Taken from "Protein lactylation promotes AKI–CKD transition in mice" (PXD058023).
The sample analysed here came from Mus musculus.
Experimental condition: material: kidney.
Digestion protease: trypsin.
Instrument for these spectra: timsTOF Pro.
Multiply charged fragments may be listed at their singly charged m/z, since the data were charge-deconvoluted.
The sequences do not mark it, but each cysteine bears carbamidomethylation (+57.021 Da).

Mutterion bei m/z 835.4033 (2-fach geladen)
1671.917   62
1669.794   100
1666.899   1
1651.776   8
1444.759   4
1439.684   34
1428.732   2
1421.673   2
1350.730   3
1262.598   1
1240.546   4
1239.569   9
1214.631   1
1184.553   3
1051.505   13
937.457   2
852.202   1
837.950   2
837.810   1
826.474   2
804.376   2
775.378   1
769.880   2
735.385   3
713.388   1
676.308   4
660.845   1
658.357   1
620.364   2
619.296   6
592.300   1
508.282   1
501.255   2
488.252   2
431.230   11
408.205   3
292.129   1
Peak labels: 408.205 [y4] | 620.364 [y6 +LV] | 735.385 [y7 +D] | 937.457 [y9 +AM] | 1051.505 [y11 +GG] | 1239.569 [y13 +GM] | 1439.684 [y14 +K[Lactyl]] | 769.880 [y15++ +V] | 431.230 [b3 +MVK[Lactyl]] | 488.252 [b4 +G] | 619.296 [b5 +M] | 676.308 [b6 +G] | 804.376 [b8 +GA] | 1262.598 [b12] | 1421.673 [y14-H2O] | 1669.794 [prec]
Peptide matches:
1. MVK[Lactyl]GMGGAMDLVSSSK, medium, 75%
2. another sequence or form, very low, 25%
Observed mass: 1668.792 Da